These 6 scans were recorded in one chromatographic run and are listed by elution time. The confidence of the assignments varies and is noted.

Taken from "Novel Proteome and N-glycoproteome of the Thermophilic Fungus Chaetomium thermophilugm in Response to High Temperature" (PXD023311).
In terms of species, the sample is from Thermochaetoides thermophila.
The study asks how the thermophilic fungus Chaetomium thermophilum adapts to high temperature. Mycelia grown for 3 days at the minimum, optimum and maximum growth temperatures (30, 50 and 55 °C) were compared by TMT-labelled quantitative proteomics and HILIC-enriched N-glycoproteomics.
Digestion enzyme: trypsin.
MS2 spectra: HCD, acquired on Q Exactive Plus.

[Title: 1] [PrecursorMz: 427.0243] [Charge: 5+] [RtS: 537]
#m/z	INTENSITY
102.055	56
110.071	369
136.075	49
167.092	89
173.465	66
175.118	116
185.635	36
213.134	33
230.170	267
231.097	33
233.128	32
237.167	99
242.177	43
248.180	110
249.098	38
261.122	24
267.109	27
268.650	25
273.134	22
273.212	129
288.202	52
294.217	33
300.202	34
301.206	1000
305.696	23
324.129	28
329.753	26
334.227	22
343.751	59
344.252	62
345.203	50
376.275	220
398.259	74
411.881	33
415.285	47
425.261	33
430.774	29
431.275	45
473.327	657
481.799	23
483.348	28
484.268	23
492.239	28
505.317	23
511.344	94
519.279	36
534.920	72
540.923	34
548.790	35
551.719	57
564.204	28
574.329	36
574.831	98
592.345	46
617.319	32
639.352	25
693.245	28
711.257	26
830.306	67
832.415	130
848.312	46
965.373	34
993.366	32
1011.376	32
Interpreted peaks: {"y1 +K(tmt)": 376.275, "y2 +P": 473.327, "y2++": 237.167, "y3++ +H": 305.696, "y5++ +H(cam)Y": 484.268, "y6++ +E": 548.790, "y7++ +H": 617.319, "y7+++": 411.881, "y10+++ +EEE": 540.923, "b1 +(tmt)-A": 301.206, "b2 +P": 398.259, "b3 +I": 511.344, "a1": 273.212, "a3": 483.348, "internal-EH-H2O": 249.098, "internal-EH": 267.109, "internal-EH(cam)": 324.129, "E immonium": 102.055, "H immonium": 110.071, "Y immonium": 136.075, "cleaved tag": 230.170}
Candidate sequences:
1) (tmt)-APIEEEHEH(cam)YHPK(tmt) - 60%
2) (tmt)-APIEEEHEHYH(cam)PK(tmt) - 10%
3) another sequence or form - 30%

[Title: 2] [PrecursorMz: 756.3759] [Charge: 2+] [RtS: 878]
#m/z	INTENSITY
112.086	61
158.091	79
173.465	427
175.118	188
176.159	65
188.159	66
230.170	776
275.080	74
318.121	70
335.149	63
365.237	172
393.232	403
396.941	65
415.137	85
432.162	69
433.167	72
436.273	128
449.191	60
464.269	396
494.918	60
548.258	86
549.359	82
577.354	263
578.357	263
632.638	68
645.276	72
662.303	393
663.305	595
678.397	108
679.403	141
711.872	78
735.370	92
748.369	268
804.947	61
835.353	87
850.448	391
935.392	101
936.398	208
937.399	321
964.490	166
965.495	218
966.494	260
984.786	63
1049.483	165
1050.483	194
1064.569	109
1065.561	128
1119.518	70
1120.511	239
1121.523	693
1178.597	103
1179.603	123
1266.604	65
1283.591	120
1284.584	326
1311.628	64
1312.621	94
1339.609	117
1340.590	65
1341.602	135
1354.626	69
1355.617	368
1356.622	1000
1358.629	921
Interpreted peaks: {"y1 +R": 175.118, "y2 +C(cam)": 335.149, "y3 +N": 449.191, "y4 +V": 548.258, "y5 +N": 662.303, "y8 +TGD": 935.392, "y10 +AI": 1119.518, "b1 +(tmt)-Y": 393.232, "b2 +A": 464.269, "b3 +I": 577.354, "b4 +T": 678.397, "b6 +GD": 850.448, "b7 +N": 964.490, "y1-NH3": 158.091, "y2-NH3": 318.121, "y3-NH3": 432.162, "y5-NH3": 645.276, "a1": 365.237, "a2": 436.273, "a3": 549.359, "R-NH3 immonium": 112.086, "cleaved tag": 230.170}
Candidate sequences:
1) (tmt)-YAITGDNVNC(cam)R - 99%
PTMs: a TMT 6/10/11-plex tag on the N-terminus and carbamidomethylation on C10
Bonds covered: 9 of 10

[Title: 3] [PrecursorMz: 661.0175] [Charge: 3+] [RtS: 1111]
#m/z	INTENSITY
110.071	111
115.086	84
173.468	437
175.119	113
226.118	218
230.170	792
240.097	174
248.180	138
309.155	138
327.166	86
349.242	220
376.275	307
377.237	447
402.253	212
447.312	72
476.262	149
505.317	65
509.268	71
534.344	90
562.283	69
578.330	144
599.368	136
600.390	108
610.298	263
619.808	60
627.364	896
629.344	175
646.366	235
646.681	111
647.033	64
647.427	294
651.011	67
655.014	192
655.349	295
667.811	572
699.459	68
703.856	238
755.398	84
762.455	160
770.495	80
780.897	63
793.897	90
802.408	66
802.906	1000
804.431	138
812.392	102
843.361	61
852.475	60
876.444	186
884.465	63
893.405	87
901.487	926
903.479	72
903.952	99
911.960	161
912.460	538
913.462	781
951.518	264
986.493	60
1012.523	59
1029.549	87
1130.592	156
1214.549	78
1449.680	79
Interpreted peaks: {"y1 +K(tmt)": 376.275, "y2 +A": 447.312, "y3 +S": 534.344, "y4 +L": 647.427, "y5 +D": 762.455, "y7 +SD(na)": 986.493, "y8++ +H": 562.283, "y11++ +PVS": 703.856, "y13++ +PT": 802.906, "b1 +(tmt)-F": 377.237, "b9++": 610.298, "b10++ +D": 667.811, "y13-H2O++": 793.897, "a1": 349.242, "p-H2O+++": 655.014, "H immonium": 110.071, "cleaved tag": 230.170, "p-H2O+++ 13C": 655.349}
Candidate sequences:
1) (tmt)-FPTPVSHSDDLSAK(tmt) + a sodium ion in place of a proton (+21.982 Da) (site open) - 90%

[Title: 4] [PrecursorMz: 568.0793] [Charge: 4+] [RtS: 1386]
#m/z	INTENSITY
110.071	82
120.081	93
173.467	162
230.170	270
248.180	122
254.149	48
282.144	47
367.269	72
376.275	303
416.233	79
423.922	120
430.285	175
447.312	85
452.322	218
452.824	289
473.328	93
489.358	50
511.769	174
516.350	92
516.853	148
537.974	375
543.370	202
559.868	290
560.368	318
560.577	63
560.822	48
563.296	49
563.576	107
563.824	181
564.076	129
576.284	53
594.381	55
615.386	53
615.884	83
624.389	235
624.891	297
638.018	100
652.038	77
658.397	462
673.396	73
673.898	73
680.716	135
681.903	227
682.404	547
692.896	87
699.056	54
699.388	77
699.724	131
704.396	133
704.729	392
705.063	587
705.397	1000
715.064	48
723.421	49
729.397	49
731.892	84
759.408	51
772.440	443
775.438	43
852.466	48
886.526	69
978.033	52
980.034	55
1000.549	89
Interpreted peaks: {"y1 +K(tmt)": 376.275, "y2++ +K(tmt)": 367.269, "y4++ +GL": 452.322, "y5++ +Q": 516.350, "y6++ +S": 559.868, "y7++ +E": 624.389, "y8++ +D(na)": 692.896, "y10+++ +NI": 537.974, "b2 +(tmt)-SL": 430.285, "b3 +I": 543.370, "b4 +D": 658.397, "b5 +N": 772.440, "y7-H2O++": 615.386, "p-H2O++++": 563.576, "p-NH3++++": 563.824, "cleaved tag": 230.170, "y6++ 13C": 560.368, "p-NH3++++ 13C": 564.076, "y7++ 13C": 624.891}
Candidate sequences:
1) (tmt)-SLIDNIDESQGLK(tmt)K(tmt) with a sodium ion in place of a proton (+21.982 Da) (unlocalised) - 90%

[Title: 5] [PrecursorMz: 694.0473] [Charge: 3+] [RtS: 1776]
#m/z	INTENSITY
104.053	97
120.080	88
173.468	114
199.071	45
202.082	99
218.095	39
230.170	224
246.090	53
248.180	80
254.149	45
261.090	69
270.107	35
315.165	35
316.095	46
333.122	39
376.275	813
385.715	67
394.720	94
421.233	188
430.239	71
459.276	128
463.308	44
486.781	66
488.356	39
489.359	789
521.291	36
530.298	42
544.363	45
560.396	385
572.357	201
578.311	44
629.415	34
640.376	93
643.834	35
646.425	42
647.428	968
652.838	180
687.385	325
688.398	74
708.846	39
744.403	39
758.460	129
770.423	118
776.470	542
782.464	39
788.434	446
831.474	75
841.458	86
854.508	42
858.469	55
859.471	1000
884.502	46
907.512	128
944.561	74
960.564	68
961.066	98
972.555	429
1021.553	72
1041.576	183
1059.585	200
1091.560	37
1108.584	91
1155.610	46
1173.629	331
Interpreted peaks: {"y1 +K(tmt)": 376.275, "y2 +L": 489.359, "y3 +A": 560.396, "y4 +S": 647.428, "y5 +E": 776.470, "y6 +M": 907.512, "y7 +N": 1021.553, "y8 +S": 1108.584, "b2 +(tmt)-TQ": 459.276, "b3 +L": 572.357, "b4 +N(deam)": 687.385, "b5 +T": 788.434, "b6 +A": 859.471, "b7 +L": 972.555, "b8 +S": 1059.585, "b9 +N": 1173.629, "y4-H2O": 629.415, "y5-H2O": 758.460, "y8-NH3": 1091.560, "b5-H2O": 770.423, "b6-H2O": 841.458, "b8-H2O": 1041.576, "b9-H2O": 1155.610, "a3": 544.363, "a6": 831.474, "a7": 944.561, "internal-SN": 202.082, "internal-NM-CO": 218.095, "internal-NM": 246.090, "internal-ME": 261.090, "internal-LSN": 315.165, "internal-SNM": 333.122, "M immonium": 104.053, "cleaved tag": 230.170}
Candidate sequences:
1) (tmt)-TQLN(deam)TALSNMESALK(tmt) - 99%
PTMs: a TMT 6/10/11-plex tag on the N-terminus, deamidation on N4 and a TMT 6/10/11-plex tag on K15
Bonds covered: 13 of 14

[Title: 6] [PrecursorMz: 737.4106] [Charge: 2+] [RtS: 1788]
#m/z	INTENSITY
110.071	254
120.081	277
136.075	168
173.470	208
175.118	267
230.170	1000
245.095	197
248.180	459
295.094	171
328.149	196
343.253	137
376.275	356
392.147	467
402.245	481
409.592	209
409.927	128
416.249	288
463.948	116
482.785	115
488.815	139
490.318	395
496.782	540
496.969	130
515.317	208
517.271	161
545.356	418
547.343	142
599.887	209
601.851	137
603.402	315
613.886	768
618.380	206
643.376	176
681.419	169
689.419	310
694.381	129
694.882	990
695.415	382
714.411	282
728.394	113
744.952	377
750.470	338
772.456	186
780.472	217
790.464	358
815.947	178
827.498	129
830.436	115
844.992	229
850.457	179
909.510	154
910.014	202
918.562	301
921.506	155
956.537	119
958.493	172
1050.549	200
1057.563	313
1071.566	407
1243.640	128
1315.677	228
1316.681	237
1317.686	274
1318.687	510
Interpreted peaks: {"y1 +R": 175.118, "y3 +IN": 402.245, "y4 +D": 517.271, "y7 +AIE": 830.436, "y8 +Q": 958.493, "y9 +V": 1057.563, "b1 +(tmt)-W": 416.249, "b2 +V": 515.317, "b3 +Q": 643.376, "b4 +A": 714.411, "b5 +I": 827.498, "b6 +E": 956.537, "b7 +D": 1071.566, "p-NH3++": 728.394, "cleaved tag": 230.170}
Candidate sequences:
1) (tmt)-WVQAIEDINR via the M+1 peak - 99%
PTMs: a TMT 6/10/11-plex tag on the N-terminus
Bonds covered: 8 of 9